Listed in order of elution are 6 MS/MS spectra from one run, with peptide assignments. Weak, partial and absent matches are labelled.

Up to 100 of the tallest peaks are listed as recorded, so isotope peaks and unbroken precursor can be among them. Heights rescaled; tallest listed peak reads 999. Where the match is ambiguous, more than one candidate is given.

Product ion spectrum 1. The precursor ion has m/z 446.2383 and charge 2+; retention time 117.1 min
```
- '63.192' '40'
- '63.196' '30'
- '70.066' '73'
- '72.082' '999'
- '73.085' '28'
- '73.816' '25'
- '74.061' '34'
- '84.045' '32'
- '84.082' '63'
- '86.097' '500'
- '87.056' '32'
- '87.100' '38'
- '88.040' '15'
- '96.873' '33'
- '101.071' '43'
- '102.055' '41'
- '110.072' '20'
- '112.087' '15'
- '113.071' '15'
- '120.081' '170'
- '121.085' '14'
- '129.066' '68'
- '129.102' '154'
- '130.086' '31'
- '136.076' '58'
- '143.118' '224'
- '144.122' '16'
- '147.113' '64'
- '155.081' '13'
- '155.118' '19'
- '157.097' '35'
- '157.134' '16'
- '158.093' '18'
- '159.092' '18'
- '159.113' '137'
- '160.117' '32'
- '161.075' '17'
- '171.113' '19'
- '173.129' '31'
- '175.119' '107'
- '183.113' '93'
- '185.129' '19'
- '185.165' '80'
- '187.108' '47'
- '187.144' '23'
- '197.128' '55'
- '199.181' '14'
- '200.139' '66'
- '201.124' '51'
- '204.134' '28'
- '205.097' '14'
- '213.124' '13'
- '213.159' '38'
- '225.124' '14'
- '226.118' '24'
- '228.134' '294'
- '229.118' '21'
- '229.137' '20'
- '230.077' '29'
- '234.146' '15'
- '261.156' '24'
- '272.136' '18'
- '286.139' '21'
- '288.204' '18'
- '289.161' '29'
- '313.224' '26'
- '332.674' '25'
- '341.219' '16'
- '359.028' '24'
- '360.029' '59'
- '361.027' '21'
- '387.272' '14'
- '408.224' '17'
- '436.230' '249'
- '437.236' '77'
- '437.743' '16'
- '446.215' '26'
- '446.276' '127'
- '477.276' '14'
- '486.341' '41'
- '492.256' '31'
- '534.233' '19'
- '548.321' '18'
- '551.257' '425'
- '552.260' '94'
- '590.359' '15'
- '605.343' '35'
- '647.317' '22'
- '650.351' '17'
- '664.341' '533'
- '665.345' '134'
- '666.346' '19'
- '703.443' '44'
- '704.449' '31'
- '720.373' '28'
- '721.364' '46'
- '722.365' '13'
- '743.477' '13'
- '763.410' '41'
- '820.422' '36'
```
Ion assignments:
- imm(V), 72.082
- imm(V) iso1, 73.085
- imm(L/I), 86.097
- imm(N), 87.056
- imm(L/I) iso1, 87.100
- imm(D), 88.040
- a2, 101.071
- imm(R-17), 112.087
- imm(F), 120.081
- imm(F) iso1, 121.085
- b2, 129.066
- internal GV-28, 129.102
- internal GV, 157.097
- y1-17, 158.093
- y1, 175.119
- internal VL-28, 185.165
- a3, 200.139
- internal LD-28, 201.124
- internal VL, 213.159
- b3, 228.134
- internal LD, 229.118
- b3 iso1, 229.137
- y2-17, 272.136
- y2, 289.161
- a4, 313.224
- y5^2+, 332.674
- b4, 341.219
- y3, 436.230
- y3 iso1, 437.236
- y4-17, 534.233
- y4, 551.257
- y4 iso1, 552.260
- y5-17, 647.317
- y5, 664.341
- y5 iso1, 665.345
- y5 iso2, 666.346
- y6, 763.410
Assignment: AGVLDFNR
Confidence: 99%
Next best: none
Calculated mass: 890.4610 Da

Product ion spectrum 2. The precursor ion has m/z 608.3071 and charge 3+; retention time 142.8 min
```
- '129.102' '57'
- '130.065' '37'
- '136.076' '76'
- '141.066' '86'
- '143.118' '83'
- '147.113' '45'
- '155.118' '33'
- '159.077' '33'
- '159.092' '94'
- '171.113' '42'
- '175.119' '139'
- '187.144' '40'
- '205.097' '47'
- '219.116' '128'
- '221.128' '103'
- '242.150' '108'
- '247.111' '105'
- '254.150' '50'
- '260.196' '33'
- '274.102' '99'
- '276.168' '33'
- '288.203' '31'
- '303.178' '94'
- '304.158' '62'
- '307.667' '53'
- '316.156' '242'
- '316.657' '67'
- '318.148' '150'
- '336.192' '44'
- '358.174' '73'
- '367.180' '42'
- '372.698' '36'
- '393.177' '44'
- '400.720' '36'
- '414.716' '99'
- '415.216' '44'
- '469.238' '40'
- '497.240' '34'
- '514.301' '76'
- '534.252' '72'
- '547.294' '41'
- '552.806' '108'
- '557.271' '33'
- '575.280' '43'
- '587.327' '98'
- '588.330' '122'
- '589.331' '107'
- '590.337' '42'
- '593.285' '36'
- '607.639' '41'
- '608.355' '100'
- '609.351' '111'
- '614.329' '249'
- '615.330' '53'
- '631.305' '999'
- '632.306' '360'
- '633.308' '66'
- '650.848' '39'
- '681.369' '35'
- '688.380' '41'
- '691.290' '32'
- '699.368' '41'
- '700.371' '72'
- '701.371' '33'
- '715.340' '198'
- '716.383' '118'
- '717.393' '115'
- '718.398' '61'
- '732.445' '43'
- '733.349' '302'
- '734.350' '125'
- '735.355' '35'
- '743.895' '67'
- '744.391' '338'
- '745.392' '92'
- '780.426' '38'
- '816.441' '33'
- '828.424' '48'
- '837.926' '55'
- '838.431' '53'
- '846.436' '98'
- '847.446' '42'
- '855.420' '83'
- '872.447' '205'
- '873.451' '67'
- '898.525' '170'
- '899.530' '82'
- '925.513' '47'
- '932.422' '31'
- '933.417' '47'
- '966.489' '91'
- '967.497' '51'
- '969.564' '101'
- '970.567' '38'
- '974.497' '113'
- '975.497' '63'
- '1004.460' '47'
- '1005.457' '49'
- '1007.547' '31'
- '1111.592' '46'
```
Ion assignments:
- y1, 175.119
- b2, 205.097
- y2, 288.203
- y4, 514.301
- y11^2+, 650.848
- y12^2+, 700.371
- y13^2+, 743.895
- y13^2+ iso1, 744.391
- y15^2+, 837.926
- y15^2+ iso1, 838.431
Assignment: FGMSVEVSTVRDPELR at M+1
Confidence: 90%
Next best: none
Calculated mass: 1820.9091 Da

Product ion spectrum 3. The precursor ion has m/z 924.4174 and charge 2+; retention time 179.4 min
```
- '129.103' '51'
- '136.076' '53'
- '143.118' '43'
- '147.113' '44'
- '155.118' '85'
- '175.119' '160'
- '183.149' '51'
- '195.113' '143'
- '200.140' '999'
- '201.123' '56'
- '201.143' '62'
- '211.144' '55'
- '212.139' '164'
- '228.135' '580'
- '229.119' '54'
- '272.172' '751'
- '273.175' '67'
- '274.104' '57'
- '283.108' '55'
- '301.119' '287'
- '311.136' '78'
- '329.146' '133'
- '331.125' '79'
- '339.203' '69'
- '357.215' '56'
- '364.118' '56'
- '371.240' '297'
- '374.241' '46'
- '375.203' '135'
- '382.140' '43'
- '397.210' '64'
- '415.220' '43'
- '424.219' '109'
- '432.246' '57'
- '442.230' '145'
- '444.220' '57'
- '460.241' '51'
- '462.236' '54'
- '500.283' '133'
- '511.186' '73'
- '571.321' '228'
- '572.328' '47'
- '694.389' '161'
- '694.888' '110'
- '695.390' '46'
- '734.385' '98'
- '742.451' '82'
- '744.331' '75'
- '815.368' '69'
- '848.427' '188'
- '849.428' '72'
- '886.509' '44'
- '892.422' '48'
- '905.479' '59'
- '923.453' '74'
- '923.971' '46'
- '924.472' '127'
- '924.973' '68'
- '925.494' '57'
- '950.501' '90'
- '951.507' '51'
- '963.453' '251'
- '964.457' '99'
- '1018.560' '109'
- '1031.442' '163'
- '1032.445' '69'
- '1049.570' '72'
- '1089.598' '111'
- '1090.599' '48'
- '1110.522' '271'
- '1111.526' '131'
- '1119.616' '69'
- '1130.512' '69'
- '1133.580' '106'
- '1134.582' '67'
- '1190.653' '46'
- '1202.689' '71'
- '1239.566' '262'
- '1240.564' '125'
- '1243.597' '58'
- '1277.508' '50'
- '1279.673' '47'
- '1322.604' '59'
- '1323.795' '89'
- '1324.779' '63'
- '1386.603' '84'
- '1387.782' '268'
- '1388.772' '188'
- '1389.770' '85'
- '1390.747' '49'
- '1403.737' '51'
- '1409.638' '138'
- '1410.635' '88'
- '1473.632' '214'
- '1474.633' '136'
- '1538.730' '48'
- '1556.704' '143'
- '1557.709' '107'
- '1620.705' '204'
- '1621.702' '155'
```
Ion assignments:
- imm(Y), 136.076
- y1, 175.119
- a2, 200.140
- internal EV-28, 201.123
- a2 iso1, 201.143
- b2, 228.135
- internal EV, 229.119
- y2, 272.172
- y2 iso1, 273.175
- internal SM[Oxidation]E, 364.118
- y3, 371.240
- b3, 375.203
- internal AEVP, 397.210
- b4-18, 444.220
- b4, 462.236
- y4, 500.283
- internal FSM[Oxidation]E, 511.186
- y5, 571.321
- y5 iso1, 572.328
- y6, 734.385
- y7, 848.427
- y7 iso1, 849.428
- precursor-64^2+, 892.422
- y8, 963.453
- y8 iso1, 964.457
- y9, 1110.522
- y9 iso1, 1111.526
- y10, 1239.566
- y10 iso1, 1240.564
- b10, 1277.508
- y11-64, 1322.604
- y11, 1386.603
- y12-64, 1409.638
- y12-64 iso1, 1410.635
- y12, 1473.632
- y12 iso1, 1474.633
- y13-64, 1556.704
- y13-64 iso1, 1557.709
- y13, 1620.705
- y13 iso1, 1621.702
Assignment: [Carbamidomethyl]-GIFSM[Oxidation]EFDNYAEVPR
Confidence: 70%
Next best: other, 30%

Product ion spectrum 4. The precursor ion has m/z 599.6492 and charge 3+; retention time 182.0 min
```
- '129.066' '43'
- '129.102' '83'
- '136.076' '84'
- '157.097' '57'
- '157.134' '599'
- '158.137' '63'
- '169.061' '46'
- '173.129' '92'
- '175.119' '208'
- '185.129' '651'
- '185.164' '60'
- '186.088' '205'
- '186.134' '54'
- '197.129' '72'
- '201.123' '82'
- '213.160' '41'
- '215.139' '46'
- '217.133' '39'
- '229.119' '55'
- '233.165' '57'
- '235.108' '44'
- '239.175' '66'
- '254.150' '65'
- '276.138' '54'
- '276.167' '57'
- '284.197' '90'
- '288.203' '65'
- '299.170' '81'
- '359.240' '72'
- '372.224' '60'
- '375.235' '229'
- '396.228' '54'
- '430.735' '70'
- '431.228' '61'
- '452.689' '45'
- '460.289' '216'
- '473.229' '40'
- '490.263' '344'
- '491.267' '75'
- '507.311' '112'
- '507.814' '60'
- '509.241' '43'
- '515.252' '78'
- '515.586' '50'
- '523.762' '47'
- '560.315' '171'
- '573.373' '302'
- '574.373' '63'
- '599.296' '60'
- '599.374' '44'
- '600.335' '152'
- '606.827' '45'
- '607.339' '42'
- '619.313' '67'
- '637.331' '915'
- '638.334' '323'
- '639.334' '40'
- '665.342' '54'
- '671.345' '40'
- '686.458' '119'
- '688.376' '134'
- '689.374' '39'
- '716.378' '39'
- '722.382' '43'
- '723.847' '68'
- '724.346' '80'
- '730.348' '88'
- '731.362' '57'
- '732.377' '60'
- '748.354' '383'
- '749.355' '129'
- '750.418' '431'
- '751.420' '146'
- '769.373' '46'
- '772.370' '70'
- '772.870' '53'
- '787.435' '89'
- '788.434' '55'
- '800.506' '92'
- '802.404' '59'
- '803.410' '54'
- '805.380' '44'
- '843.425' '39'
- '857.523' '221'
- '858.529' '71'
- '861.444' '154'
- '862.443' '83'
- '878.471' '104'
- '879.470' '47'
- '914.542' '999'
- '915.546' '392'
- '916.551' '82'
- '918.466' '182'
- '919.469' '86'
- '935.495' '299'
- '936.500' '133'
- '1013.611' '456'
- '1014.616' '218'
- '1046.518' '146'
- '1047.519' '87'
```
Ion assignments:
- y1, 175.119
- b2, 276.138
- y2, 276.167
- internal IGQ, 299.170
- y3, 375.235
- y7-18^2+, 430.735
- b7^2+, 431.228
- y4-17, 473.229
- b4, 490.263
- b4 iso1, 491.267
- b9-17^2+, 515.252
- b9^2+, 523.762
- b5, 619.313
- y5, 637.331
- y5 iso1, 638.334
- y5 iso2, 639.334
- b6-18, 730.348
- b6, 748.354
- b6 iso1, 749.355
- y6, 750.418
- y6 iso1, 751.420
- b14-18^2+, 802.404
- b7-18, 843.425
- b7, 861.444
- b7 iso1, 862.443
- y7, 878.471
- y7 iso1, 879.470
- b8, 918.466
- b8 iso1, 919.469
- y8, 935.495
- y8 iso1, 936.500
- b9, 1046.518
- b9 iso1, 1047.519
Assignment: M[Oxidation]KTLEEIGQIFDVTR at M+1
Confidence: 99%
Next best: none
Calculated mass: 1794.9186 Da

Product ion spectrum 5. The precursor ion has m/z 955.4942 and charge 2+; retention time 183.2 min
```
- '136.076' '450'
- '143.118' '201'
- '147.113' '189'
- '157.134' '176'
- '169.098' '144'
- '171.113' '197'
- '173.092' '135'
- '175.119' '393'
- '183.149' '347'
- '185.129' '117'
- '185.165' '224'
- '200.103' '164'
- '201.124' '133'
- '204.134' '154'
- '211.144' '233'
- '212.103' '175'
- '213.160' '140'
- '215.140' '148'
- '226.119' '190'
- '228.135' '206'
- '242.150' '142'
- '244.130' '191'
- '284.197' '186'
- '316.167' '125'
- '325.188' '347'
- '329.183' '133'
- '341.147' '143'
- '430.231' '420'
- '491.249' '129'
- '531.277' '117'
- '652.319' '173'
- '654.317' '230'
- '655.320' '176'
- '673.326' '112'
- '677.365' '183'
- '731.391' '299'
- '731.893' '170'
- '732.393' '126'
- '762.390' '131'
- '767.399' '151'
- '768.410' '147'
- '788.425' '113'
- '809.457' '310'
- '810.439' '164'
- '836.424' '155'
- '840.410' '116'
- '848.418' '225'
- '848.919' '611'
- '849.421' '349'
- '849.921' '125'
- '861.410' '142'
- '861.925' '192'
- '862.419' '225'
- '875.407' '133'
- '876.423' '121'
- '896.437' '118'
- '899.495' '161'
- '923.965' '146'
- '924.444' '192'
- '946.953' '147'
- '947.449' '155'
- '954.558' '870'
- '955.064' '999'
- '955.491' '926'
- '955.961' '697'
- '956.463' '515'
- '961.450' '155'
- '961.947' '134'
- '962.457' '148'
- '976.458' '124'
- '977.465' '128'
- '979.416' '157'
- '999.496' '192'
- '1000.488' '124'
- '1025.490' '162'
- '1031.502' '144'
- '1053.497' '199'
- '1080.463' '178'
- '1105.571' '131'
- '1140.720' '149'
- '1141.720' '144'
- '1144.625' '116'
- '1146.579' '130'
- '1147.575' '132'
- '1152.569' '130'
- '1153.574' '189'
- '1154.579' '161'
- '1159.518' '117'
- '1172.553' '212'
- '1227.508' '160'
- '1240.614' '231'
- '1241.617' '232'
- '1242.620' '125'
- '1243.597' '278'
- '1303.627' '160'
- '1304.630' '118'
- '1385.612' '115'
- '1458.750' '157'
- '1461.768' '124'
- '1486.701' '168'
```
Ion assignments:
- imm(Y), 136.076
- y1, 147.113
- a2, 185.165
- y2, 204.134
- b2, 213.160
- y5, 491.249
- y6, 654.317
- y6 iso1, 655.320
- y7, 767.399
- y16^2+, 848.418
- y16^2+ iso1, 848.919
- y16^2+ iso2, 849.421
- y16^2+ iso3, 849.921
- y8, 896.437
- y11, 1153.574
- y11 iso1, 1154.579
- y12, 1240.614
- y12 iso1, 1241.617
- y12 iso2, 1242.620
Assignment: VIPLNMSSGIEIYTGEGK at M+2
Confidence: 95%
Next best: none
Calculated mass: 1906.9710 Da

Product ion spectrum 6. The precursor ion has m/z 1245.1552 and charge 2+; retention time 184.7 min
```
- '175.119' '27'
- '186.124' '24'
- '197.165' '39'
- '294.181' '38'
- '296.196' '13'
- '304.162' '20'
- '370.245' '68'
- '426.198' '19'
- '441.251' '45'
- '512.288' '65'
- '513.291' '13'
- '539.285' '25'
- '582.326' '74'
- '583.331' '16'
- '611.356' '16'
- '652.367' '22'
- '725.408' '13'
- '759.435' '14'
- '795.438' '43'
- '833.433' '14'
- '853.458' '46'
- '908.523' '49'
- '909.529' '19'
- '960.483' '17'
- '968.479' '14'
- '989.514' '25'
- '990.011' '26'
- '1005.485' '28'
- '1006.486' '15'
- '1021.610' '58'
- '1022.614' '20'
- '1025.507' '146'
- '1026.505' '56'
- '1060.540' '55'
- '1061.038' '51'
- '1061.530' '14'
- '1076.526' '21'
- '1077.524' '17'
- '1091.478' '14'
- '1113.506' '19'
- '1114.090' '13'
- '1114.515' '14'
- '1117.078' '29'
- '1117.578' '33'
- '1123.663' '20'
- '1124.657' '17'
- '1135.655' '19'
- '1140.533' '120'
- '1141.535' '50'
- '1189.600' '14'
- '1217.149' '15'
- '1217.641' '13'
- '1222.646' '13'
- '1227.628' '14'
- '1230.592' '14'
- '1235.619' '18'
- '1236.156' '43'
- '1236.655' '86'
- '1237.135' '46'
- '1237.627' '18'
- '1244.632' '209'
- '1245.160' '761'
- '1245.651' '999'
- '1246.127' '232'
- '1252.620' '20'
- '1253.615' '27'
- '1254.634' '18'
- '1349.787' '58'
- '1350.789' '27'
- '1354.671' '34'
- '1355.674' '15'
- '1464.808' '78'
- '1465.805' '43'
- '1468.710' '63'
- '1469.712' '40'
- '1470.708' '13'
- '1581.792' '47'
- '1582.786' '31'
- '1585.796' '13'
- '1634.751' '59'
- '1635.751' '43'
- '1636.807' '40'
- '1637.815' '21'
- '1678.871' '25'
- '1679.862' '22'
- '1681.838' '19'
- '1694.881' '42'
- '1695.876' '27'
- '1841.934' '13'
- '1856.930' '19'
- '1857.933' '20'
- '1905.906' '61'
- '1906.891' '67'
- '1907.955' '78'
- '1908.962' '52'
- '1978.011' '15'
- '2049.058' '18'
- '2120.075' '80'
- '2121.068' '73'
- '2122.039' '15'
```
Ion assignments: none made
Assignment: none found

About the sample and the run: The sample: organism: Synechococcus; treatment: cyanophage infection. The enzyme used for digestion was trypsin. Instrument: Q Exactive, HCD.